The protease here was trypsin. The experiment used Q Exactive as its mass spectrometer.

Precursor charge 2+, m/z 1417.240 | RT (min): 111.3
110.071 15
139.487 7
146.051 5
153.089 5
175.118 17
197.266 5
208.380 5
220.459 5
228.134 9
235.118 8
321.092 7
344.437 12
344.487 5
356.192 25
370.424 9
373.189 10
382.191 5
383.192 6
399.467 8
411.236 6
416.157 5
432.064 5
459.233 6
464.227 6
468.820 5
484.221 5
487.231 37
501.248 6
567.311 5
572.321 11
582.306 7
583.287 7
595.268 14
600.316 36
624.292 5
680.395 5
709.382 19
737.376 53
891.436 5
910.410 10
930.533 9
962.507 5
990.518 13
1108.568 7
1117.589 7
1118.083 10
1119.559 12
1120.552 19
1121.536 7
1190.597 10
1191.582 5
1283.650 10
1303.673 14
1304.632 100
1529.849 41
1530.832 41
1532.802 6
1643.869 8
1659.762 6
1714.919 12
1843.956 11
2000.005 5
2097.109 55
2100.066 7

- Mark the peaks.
  * 175.118 = y1+
* 464.227 = y4+
* 595.268 = y5+
* 910.410 = y8+
* 1120.552 = y10+
* 1304.632 = y12+
* 1643.869 = y15+
* 1714.919 = y16+
* 1843.956 = y17+
* 2097.109 = y20+
* 1117.589 = y21++
* 228.134 = b2+
* 356.192 = b3+
* 487.231 = b4+
* 600.316 = b5+
* 737.376 = b6+
* 990.518 = b9+
* 1119.559 = b10+
* 1190.597 = b11+
* 1303.673 = b12+
* 1529.849 = b14+
* 582.306 = b5-H2O+
* 583.287 = b5-NH3+
* 572.321 = a5+
* 709.382 = a6+
* 235.118 = int HP
* 373.189 = int QMI
* 382.191 = int MIH
* 383.192 = int PGVE
* 501.248 = int QQMI
* 567.311 = int PGVEAL
* 110.071 = immonium H
* 1118.083 = y21++ iso1

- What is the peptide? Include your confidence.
  VQQMIHPGVEALLLPSPISVEMSAMR (99%)

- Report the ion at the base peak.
  m/z 1304.632 is labelled y12+, which refers to the last 12 residues (PSPISVEMSAMR), charge 1+.